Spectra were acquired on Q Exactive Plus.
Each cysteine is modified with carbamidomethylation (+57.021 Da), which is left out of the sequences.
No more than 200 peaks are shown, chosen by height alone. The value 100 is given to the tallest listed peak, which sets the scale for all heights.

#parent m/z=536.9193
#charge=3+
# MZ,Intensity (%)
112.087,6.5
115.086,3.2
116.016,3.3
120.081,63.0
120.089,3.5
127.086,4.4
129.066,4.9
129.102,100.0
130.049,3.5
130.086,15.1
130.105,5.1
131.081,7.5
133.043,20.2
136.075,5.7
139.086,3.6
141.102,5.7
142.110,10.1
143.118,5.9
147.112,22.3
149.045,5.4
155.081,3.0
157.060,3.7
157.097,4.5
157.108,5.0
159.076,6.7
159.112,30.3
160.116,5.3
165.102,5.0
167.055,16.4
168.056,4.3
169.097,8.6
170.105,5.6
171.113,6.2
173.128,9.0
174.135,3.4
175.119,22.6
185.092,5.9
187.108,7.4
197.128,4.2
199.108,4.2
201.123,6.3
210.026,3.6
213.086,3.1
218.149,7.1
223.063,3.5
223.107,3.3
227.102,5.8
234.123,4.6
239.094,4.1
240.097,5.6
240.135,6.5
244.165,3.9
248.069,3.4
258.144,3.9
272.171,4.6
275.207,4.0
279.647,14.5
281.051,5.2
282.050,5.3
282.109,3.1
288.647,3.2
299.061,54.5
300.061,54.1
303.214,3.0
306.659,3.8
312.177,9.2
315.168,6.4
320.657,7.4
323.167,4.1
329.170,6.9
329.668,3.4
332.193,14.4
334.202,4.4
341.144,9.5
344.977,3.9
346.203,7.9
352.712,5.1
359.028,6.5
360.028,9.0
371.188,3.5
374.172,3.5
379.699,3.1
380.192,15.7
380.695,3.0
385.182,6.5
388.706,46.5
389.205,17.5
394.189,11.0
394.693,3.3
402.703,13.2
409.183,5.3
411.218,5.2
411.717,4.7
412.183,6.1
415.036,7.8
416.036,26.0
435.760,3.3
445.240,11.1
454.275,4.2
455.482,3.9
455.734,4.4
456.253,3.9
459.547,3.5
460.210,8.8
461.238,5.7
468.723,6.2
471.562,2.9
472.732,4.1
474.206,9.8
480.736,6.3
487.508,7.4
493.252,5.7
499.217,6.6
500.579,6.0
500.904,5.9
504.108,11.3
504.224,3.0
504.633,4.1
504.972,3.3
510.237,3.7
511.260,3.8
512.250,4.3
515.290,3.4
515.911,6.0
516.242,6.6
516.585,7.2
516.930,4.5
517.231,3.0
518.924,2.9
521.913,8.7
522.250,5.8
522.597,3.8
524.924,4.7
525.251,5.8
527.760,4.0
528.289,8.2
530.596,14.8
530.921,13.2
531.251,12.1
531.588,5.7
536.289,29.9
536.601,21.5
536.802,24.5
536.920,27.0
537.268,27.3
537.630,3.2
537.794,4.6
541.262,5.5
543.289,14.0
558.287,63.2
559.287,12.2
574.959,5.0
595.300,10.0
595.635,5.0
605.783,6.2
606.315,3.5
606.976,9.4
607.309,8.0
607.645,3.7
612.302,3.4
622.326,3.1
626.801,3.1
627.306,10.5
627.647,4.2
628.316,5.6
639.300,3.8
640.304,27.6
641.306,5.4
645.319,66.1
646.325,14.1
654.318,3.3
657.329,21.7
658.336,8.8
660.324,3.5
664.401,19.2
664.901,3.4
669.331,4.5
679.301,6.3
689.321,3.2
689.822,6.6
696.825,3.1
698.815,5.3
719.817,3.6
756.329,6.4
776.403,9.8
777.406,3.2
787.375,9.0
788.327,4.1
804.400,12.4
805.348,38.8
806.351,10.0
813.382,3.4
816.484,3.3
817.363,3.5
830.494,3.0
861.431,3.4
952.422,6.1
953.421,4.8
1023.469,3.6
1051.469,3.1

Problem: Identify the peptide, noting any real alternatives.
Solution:
1) RKEENFCSPENAK: confident

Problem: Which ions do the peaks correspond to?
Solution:
129.102,y1-H2O
645.319,y6
558.287,y5
120.081,immonium F
805.348,y7
640.304,b5-NH3
536.920,precursor³⁺
147.112,y1
657.329,b5
133.043,immonium C(cam)
130.086,y1-NH3
279.647,y5²⁺
332.193,y3
646.325,y6 isotope
543.289,b4
402.703,b6²⁺
530.921,precursor-H2O³⁺
804.400,b6
559.287,y5 isotope
531.251,precursor-H2O³⁺ isotope
394.189,b6-NH3²⁺
627.306,y6-H2O
806.351,y7 isotope
776.403,a6
474.206,b7-NH3²⁺
341.144,int PEN
787.375,b6-NH3
658.336,b5 isotope
320.657,b5-NH3²⁺
218.149,y2
329.170,b5²⁺
112.087,immonium R-NH3
315.168,y3-NH3
201.123,y2-NH3
412.183,int PENA
952.422,y8
531.588,precursor-H2O³⁺ 2nd isotope
461.238,y4
628.316,y6-H2O isotope
541.262,y5-NH3
641.306,b5-NH3 isotope
130.105,y1-H2O isotope
953.421,y8 isotope
788.327,y7-NH3
323.167,y6²⁺
1023.469,a8
329.668,b5²⁺ isotope
515.290,a4
394.693,b6-NH3²⁺ isotope
777.406,a6 isotope
1051.469,b8
517.231,b8-H2O²⁺

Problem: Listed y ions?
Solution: y1, y2, y3, y4, y5, y6, y7 and y8.

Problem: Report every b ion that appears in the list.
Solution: b4, b5, b6 and b8.

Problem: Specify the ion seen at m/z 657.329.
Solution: The peak at m/z 657.329 is the ion b5, which here means the first 5 residues (RKEEN), charge 1+.

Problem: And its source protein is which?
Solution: Structural maintenance of chromosomes protein 6 (Smc6, Q924W5), residues 4 to 16.